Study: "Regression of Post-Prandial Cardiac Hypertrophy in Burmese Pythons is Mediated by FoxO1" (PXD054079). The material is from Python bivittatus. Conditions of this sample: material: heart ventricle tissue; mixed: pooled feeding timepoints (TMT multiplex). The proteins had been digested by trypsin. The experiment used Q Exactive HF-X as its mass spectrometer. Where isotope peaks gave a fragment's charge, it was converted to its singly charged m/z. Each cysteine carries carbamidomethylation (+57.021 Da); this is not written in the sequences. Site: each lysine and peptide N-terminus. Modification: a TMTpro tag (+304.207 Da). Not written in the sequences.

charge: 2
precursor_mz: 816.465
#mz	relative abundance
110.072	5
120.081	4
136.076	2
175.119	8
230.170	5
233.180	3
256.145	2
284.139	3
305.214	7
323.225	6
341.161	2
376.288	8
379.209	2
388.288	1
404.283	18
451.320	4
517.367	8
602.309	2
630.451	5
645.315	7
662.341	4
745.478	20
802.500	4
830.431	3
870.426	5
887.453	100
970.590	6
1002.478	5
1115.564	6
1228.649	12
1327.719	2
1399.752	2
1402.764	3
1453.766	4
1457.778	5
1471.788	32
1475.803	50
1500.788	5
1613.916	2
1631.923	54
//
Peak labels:
120.081 → F immonium
175.119 → y(1)
256.145 → internal PW-28
284.139 → internal PW
305.214 → cleaved tag
341.161 → internal PWG
376.288 → a(1)
379.209 → y(3)
404.283 → b(1)
517.367 → b(2)
630.451 → b(3)
645.315 → y(5)-17
662.341 → y(5)
745.478 → b(4)
802.500 → b(5)
830.431 → y(7)
870.426 → y(8)-17
887.453 → y(8)
970.590 → b(7)
1002.478 → y(9)
1115.564 → y(10)
1228.649 → y(11)
1631.923 → precursor
Best hit: VLLDGPAPWGFR 0.99
Intensity explained: 69%
Bond coverage: 8 of 11
Protein match: PDZ and LIM domain protein 7 (PDLIM7, A0A9F2N545)
Order taken from the database: P6-A7, P8-W9, G10-F11